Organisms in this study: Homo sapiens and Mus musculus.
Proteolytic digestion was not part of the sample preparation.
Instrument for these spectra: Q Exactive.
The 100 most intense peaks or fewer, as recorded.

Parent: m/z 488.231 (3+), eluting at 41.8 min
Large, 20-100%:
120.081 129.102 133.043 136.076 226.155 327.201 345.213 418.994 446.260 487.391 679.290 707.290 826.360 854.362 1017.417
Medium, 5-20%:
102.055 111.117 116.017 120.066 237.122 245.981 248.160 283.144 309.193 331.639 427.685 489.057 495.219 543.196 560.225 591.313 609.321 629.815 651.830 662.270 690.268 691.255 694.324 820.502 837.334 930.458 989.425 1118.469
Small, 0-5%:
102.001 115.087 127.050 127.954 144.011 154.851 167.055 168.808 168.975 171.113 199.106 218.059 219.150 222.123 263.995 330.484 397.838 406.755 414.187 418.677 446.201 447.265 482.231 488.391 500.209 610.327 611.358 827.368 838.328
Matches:
1. C(cam)GERGFFYTPKT (firm)
Observed mass: 1461.671 Da
Fragment annotation: 120.07 y1, 248.16 y2, 345.21 y3, 446.26 y4, 609.32 y5, 651.83 y11(2+), 218.06 b2, 560.23 b5, 707.29 b6, 854.36 b7, 427.69 b7(2+), 1017.42 b8, 1118.47 b9, 102.06 y1-H2O, 327.20 y3-H2O, 591.31 y5-H2O, 543.20 b5-NH3, 690.27 b6-NH3, 837.33 b7-NH3, 418.68 b7-H2O(2+), 500.21 b8-H2O(2+), 133.04 a1, 826.36 a7, 989.43 a8, 482.23 parent-H2O(3+), 171.11 int(TP-CO), 199.11 int(TP), 226.16 int(PK), 120.08 immonium F, 136.08 immonium Y, 447.27 y4 iso1, 610.33 y5 iso1, 827.37 a7 iso1